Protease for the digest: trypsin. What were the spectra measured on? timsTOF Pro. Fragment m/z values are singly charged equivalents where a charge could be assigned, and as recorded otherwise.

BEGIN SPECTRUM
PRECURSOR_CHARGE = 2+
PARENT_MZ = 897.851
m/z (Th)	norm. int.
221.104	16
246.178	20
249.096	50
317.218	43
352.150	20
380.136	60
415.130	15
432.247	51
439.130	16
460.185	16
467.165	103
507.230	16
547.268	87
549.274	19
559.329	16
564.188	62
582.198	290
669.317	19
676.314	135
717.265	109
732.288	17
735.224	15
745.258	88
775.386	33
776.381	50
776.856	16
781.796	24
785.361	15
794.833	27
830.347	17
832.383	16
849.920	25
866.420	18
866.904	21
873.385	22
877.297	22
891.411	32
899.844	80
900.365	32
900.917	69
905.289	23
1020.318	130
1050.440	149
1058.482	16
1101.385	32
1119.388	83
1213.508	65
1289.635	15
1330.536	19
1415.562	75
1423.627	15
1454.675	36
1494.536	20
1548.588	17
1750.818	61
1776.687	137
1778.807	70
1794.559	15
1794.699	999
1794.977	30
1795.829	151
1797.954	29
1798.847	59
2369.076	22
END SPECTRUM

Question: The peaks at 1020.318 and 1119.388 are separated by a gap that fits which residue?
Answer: Subtraction gives 99.070, which matches the residue mass of valine (V) (99.068).

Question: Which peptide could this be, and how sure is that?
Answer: (pyro)-QHMSDYC(cam)DVEDDAVK (99%)

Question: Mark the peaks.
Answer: 1794.699 parent | 582.198 b5 | 1050.440 y9 | 676.314 y6 | 1020.318 b8 | 717.265 a6 | 467.165 b4 | 745.258 b6 | 547.268 y5 | 1119.388 b9 | 1415.562 y12 | 1213.508 y10 | 564.188 b5-H2O | 380.136 b3 | 432.247 y4 | 249.096 b2 | 317.218 y3 | 775.386 y7 | 1101.385 b9-H2O | 905.289 b7 | 873.385 y8-NH3 | 877.297 a7 | 352.150 a3 | 246.178 y2 | 221.104 a2 | 439.130 internal DYC(cam)

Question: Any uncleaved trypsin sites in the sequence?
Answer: No site was missed.

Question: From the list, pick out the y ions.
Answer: y2, y3, y4, y5, y6, y7, y9, y10 and y12.

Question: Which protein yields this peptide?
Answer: Thioredoxin domain-containing protein 3 (Nme8, Q715T0), residues 278 to 292.

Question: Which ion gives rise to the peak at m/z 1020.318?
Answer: Ion b8 is the peak at m/z 1020.318: the first 8 residues (QHMSDYCD), charge 1+.